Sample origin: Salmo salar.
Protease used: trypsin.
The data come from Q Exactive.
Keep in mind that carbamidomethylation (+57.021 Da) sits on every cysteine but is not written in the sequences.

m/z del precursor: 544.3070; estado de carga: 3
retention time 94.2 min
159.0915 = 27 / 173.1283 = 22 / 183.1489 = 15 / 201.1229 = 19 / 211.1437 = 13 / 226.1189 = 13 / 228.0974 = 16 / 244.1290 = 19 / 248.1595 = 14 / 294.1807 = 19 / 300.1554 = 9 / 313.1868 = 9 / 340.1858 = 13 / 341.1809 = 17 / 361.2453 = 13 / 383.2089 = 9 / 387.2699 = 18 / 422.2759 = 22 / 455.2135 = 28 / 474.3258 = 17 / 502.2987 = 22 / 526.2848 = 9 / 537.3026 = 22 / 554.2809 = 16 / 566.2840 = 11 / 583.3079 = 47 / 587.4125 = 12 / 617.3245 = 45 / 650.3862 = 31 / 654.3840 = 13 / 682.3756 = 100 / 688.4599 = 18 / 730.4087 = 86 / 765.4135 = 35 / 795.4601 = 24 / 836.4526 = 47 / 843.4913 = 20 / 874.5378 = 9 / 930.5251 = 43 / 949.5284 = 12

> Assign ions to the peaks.
294.18  y2 +FK
422.28  y3 +K
537.30  y4 +D
650.39  y5 +L
765.41  y6 +D
383.21  y6²⁺
836.45  y7 +A
949.53  y8 +L
583.31  b5
682.38  b6 +V
795.46  b7 +L
566.28  b5-NH3
654.38  a6
300.16  internal LAD
340.19  internal PLE
455.21  internal PLED
554.28  internal PLEDV

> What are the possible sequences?
KPLEDVLADLDKFK [0.99]